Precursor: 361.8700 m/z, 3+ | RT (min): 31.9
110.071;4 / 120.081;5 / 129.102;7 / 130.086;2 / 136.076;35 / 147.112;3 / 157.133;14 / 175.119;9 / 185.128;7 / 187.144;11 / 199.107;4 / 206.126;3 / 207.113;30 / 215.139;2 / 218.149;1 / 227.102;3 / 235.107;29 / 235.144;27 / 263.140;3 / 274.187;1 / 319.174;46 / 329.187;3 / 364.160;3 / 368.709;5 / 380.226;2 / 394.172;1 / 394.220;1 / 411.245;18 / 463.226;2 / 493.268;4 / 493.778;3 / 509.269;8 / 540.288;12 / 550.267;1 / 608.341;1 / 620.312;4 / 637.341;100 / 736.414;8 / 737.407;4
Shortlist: {"IAYVPEHVR": "almost certain, 99%"}
Theoretical neutral mass: 1082.5873 Da
Intensity explained: 86%
Backbone bonds with an ion: 7 of 8
Protein: Volume-regulated anion channel subunit LRRC8E (LRRC8E, Q6NSJ5)
Position in protein: 642-650
Organism: Homo sapiens
Measured neutral mass: 1082.588 Da
Residues whose order the peaks leave open: I1-A2
Fragment annotation: [(637.341, "y5"), (319.174, "y5 2+"), (136.076, "Imm-Y"), (207.113, "AY-CO internal"), (235.107, "AY internal"), (235.144, "YV-CO internal"), (411.245, "y3"), (157.133, "a2"), (540.288, "y4"), (175.119, "y1"), (736.414, "y6"), (185.128, "b2"), (368.709, "y6 2+"), (620.312, "y5-NH3"), (110.071, "Imm-H"), (199.107, "PE-CO internal"), (227.102, "PE internal"), (364.160, "PEH internal"), (206.126, "y3 2+"), (263.140, "YV internal"), (463.226, "VPEH internal"), (394.220, "y3-NH3"), (274.187, "y2")]

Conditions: The sample was taken from Homo sapiens. The data were collected using HCD fragmentation.